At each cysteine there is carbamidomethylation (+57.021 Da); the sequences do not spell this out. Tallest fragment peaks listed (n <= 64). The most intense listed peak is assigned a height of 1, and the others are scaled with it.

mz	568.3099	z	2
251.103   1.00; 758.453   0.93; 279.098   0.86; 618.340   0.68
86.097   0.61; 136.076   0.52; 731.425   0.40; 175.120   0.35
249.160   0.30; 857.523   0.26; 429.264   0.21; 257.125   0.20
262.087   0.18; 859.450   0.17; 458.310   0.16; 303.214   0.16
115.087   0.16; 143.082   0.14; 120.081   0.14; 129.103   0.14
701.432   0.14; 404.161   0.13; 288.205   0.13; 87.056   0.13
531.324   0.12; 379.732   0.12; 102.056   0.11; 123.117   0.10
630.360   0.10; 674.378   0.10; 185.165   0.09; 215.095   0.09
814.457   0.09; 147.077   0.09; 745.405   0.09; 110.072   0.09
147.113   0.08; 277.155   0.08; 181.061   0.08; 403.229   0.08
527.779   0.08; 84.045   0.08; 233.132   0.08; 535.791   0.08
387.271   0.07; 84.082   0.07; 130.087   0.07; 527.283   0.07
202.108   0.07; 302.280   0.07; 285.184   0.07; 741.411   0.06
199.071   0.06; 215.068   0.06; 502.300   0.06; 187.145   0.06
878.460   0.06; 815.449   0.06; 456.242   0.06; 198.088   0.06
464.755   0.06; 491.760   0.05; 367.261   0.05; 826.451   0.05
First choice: DYVGGLIDRK, almost certain
PTMs: none; Elemental formula: C50H82N14O16; Theoretical neutral mass: 1134.6033 Da; Share of listed intensity explained: 47%; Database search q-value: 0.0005; Neutral mass: 1134.605 Da; Order not fixed by the main ion series: D1-Y2, G5-L6, I7-D8
Ions assigned: 84.082 (immonium K-NH3), 86.097 (immonium L/I), 129.103 (y1-H2O), 130.087 (y1-NH3), 136.076 (immonium Y), 147.113 (y1), 251.103 (a2), 279.098 (b2), 303.214 (y2), 379.732 (y7 2+), 429.264 (y8 2+), 531.324 (y4), 701.432 (y6), 758.453 (y7), 857.523 (y8)
Apparently also in the isolation window: AANM[+15.9949]ICAVLR (2+), giving 143.082 (b2), 175.120 (y1), 257.125 (b3), 288.205 (y2), 387.271 (y3), 404.161 (b4), 458.310 (y4), 618.340 (y5), 731.425 (y6), 878.460 (y7)

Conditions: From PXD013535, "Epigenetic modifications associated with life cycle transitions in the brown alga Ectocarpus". Derived from Ectocarpus siliculosus. The sample: strain: Ec32; material: histones from isolated nuclei; extract: acid-extracted histones, SDS-PAGE gel band, protease digest. The protein sample was treated with trypsin for digestion. These are HCD spectra acquired on Q Exactive HF-X.